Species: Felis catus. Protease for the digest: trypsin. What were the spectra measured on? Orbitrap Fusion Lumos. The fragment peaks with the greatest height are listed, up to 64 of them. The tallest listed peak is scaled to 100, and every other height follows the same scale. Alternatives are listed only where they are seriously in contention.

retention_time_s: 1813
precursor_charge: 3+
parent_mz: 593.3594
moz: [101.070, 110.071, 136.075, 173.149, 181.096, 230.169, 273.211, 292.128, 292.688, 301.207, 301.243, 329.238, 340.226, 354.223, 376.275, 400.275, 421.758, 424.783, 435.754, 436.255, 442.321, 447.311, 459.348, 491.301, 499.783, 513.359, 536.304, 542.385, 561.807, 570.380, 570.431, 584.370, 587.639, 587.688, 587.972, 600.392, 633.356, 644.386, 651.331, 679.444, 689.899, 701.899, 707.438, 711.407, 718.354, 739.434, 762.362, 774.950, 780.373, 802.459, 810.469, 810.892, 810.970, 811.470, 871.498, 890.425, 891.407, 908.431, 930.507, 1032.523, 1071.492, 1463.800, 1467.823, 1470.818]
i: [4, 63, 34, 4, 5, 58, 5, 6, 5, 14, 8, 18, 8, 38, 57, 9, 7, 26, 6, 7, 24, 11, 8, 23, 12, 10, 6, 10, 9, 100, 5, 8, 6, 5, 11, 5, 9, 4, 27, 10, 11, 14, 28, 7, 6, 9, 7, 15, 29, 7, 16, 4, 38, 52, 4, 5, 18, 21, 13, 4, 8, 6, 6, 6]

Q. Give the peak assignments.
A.
immonium Q	101.070
tag ion	230.169
a1	273.211
b1	301.207
y1	376.275
b2	400.275
y3^2	424.783
y2	491.301
b3	513.359
parent-NH3^3	587.688
b4	600.392
y7^2	633.356
b8^2	644.386
y8^2	689.899
b9^2	701.899
y9^2	739.434
b7	930.507

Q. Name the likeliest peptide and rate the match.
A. {"(+229.16)-AVLSSQDK(+229.16)DK(+229.16)": "firm"}

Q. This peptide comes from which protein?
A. Prealbumin-like fold domain-containing protein (A0ABI7XG29), residues 431 to 440 (not unique: other genes encoding it, 8).

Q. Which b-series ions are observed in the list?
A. b1, b2, b3, b4, b7, b8 and b9.